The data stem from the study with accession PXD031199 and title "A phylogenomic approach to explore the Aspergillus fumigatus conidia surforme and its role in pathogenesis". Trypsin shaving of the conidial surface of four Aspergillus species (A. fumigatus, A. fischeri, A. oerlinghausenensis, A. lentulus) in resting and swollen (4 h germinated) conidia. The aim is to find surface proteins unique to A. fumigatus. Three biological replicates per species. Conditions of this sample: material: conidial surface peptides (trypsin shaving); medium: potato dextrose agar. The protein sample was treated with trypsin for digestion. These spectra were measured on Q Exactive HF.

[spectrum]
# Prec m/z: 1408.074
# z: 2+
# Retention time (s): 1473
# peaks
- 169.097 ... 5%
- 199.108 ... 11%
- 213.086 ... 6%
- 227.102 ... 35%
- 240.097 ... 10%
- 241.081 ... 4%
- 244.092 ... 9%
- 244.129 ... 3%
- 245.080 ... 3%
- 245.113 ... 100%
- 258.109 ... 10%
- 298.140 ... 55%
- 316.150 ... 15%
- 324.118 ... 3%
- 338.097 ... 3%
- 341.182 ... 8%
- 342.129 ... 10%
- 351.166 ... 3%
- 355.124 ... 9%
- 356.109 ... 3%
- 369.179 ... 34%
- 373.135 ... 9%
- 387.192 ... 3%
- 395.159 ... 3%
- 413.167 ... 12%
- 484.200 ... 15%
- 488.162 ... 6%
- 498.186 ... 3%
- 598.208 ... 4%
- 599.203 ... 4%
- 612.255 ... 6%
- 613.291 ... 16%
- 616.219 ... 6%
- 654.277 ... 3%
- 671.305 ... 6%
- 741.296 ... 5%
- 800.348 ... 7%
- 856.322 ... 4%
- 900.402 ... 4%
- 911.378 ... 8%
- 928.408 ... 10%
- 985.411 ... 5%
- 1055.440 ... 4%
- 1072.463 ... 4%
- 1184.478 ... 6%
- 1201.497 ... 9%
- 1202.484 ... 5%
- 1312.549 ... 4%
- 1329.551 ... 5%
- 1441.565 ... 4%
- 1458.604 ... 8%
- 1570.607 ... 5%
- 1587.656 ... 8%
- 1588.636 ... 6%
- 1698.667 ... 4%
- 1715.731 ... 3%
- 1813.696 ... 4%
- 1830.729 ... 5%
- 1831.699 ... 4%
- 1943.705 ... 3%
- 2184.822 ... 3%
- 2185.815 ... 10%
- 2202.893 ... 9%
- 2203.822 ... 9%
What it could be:
1. QEQEREQGSEQEEQDEQDPEAAPE - firm
PTMs: none | Molecular formula: C110H167N33O54 | Monoisotopic mass: 2814.1336 Da | Bond coverage: 15 of 23 | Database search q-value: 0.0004 | Order not fixed by the main ion series: Q1-E2, Q3-R5, G8-S9, E16-D18, P19-E20, P23-E24
Identified fragments:
169.097  internal-AP
213.086  internal-DP
227.102  y2-18
240.097  b2-18
241.081  b2-17
244.092  internal-QD
245.113  y2
258.109  b2
298.140  y3-18
316.150  y3
324.118  internal-DPE-18
342.129  internal-DPE
355.124  internal-EQD-18
369.179  y4-18
373.135  internal-EQD
387.192  y4
413.167  internal-DPEA
488.162  internal-DEQD
498.186  b4-17
613.291  y6
654.277  b5-17
671.305  b5
800.348  b6
911.378  b7-17
928.408  b7
985.411  y9
1055.440  b9-17
1072.463  b9
1184.478  b10-17
1201.497  b10
1312.549  b11-17
1329.551  b11
1441.565  b12-17
1458.604  b12
1570.607  b13-17
1587.656  b13
1698.667  b14-17
1715.731  b14
1813.696  b15-17
1830.729  b15
2184.822  b18-18
2185.815  b18-17
2202.893  b18